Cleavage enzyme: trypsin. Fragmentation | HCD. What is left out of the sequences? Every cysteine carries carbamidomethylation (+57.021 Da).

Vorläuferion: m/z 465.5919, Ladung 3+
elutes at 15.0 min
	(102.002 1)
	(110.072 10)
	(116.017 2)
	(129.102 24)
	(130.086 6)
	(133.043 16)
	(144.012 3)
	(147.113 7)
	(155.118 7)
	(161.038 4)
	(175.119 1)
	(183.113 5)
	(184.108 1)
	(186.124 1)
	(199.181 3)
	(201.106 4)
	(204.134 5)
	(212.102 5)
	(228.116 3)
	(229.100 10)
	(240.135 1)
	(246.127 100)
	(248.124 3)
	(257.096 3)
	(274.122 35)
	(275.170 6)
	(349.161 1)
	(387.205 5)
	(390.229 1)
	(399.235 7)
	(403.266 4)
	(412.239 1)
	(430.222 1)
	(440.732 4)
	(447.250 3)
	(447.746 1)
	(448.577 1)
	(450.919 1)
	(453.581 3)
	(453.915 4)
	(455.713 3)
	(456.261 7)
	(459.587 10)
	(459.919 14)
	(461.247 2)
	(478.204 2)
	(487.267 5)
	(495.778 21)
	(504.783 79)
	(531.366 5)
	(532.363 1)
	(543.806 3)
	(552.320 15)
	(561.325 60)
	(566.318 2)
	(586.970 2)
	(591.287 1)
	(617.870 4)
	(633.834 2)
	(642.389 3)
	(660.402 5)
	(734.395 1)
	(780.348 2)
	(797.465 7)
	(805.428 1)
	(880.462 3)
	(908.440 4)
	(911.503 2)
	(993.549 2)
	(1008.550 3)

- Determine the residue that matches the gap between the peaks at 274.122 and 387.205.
  The match is leucine or isoleucine (L/I): gap 113.083, residue mass 113.084.

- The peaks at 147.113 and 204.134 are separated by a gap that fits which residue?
  The step is 57.021; glycine (G) has residue mass 57.021 and matches it.

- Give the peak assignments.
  {"147.113": "y1 +K", "204.134": "y2 +G", "275.170": "y3 +A", "403.266": "y4 +K", "531.366": "y5 +K", "660.402": "y6 +E", "797.465": "y7 +H", "399.235": "y7++", "911.503": "y8 +N", "456.261": "y8++", "1008.550": "y9 +P", "504.783": "y9++", "561.325": "y10++ +I", "617.870": "y11++ +I", "274.122": "b2 +CI", "387.205": "b3 +I", "129.102": "y1-H2O", "130.086": "y1-NH3", "186.124": "y2-H2O", "642.389": "y6-H2O", "390.229": "y7-H2O++", "447.250": "y8-H2O++", "447.746": "y8-NH3++", "495.778": "y9-H2O++", "552.320": "y10-H2O++", "133.043": "a1", "246.127": "a2", "459.587": "p-H2O+++", "459.919": "p-NH3+++", "184.108": "PN-CO internal", "212.102": "PN internal", "349.161": "PNH internal", "478.204": "PNHE internal", "734.395": "PNHEKK internal", "110.072": "immonium H"}

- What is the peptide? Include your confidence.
  CIIPNHEKKAGK
Conf.: very strong

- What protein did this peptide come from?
  Myosin-9 (MYH9, P35579), residues 671 to 682.

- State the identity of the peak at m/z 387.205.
  You are looking at b3 at m/z 387.205, which corresponds to the first 3 residues (CII), charge 1+.